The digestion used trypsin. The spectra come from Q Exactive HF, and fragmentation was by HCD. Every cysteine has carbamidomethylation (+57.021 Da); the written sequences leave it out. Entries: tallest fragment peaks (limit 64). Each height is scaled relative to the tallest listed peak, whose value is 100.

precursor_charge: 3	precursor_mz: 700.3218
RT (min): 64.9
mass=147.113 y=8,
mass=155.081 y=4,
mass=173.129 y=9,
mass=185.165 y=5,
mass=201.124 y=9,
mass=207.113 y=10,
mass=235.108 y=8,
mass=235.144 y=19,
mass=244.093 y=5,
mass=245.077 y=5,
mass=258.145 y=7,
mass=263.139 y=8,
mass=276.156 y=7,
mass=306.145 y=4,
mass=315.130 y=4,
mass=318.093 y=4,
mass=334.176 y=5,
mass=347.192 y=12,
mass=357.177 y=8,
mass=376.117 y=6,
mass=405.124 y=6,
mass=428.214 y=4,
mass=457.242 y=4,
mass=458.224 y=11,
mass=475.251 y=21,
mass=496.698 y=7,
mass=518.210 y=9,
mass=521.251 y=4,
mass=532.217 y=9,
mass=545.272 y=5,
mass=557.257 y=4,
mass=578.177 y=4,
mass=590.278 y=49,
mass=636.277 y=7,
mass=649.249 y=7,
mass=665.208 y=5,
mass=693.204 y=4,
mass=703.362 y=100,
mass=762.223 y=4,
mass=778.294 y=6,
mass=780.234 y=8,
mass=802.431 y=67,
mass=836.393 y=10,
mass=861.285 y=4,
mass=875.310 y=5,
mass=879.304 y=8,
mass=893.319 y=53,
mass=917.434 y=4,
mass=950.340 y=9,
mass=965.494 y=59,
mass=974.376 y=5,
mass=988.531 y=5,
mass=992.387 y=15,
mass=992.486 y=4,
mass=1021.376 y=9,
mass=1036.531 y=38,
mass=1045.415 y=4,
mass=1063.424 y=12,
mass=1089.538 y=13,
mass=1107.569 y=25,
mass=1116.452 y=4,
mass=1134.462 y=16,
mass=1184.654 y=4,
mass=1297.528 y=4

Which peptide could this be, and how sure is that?
* ISDSDMEDVAAYVLDQAEK [0.99]

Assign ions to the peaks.
y1: 147.113
a2: 173.129
b2: 201.124
AY-CO internal: 207.113
AY internal: 235.108
YV-CO internal: 235.144
DQ internal: 244.093
ED internal: 245.077
y2-H2O: 258.145
YV internal: 263.139
y2: 276.156
AAY internal: 306.145
DQA internal: 315.130
DSD internal: 318.093
AYV internal: 334.176
y3: 347.192
LDQ internal: 357.177
DME internal: 376.117
SDSD internal: 405.124
LDQA internal: 428.214
y4-H2O: 457.242
y4-NH3: 458.224
y4: 475.251
b5: 518.210
y5: 590.278
b6: 649.249
y6: 703.362
b7: 778.294
y7: 802.431
b8-H2O: 875.310
b8: 893.319
y8: 965.494
b9-H2O: 974.376
b9: 992.387
y9: 1036.531
b10-H2O: 1045.415
b10: 1063.424
y10: 1107.569
b11-H2O: 1116.452
b11: 1134.462
b12: 1297.528

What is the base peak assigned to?
Peak at m/z 703.362, assigned y6: the last 6 residues (LDQAEK), charge 1+.